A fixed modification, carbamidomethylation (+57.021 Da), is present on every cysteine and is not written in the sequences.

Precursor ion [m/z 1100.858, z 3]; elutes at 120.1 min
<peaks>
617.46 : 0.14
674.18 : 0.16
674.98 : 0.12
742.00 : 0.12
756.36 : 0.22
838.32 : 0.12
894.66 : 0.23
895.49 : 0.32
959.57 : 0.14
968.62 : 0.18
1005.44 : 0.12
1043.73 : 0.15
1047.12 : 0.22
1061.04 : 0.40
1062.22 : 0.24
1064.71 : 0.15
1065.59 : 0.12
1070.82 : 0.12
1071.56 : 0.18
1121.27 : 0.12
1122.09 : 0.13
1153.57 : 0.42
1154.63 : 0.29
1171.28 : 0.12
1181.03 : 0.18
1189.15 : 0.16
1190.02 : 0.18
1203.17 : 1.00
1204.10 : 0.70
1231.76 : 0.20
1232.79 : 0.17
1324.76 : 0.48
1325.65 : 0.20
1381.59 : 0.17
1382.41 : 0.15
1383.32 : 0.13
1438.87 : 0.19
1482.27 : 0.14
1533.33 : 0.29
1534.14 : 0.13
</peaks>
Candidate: LR(+10.01)ISPDR(+10.01)VYINYYDM(+15.99)NAANVGWNNSTFA 0.90
Mods: a heavy SILAC label on R2, a heavy SILAC label on R7 and oxidation on M15 | Calculated mass: 3299.5573 Da | Share of listed intensity explained: 40% | Bonds covered: 11 of 27 | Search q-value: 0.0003 | Source protein: Macrophage migration inhibitory factor (MIF, P14174) | Protein positions: 88-115 | Organism: Homo sapiens | Precursor neutral mass: 3299.552 Da | Order taken from the database: L1-I10, N11-M15, N16-A17, A18-N19, T26-F27
Peak labels:
m/z 617.46: b10²⁺
m/z 959.57: b15-H2O²⁺ or b24³⁺
m/z 968.62: b15²⁺
m/z 1061.04: b17²⁺
m/z 1071.56: b27³⁺
m/z 1153.57: b19²⁺
m/z 1203.17: b20²⁺
m/z 1231.76: b21²⁺
m/z 1324.76: b22²⁺
m/z 1381.59: b23²⁺
m/z 1438.87: b24²⁺
m/z 1482.27: b25²⁺

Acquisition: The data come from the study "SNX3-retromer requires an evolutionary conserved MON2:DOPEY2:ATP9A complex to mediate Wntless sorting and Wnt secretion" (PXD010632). The sample analysed here came from Homo sapiens. Peptides were generated by digestion with trypsin. The peptide ions were fragmented by CID; the mass spectrometer was LTQ Orbitrap Velos. Fragment masses are of low resolution, good to about 0.5 m/z.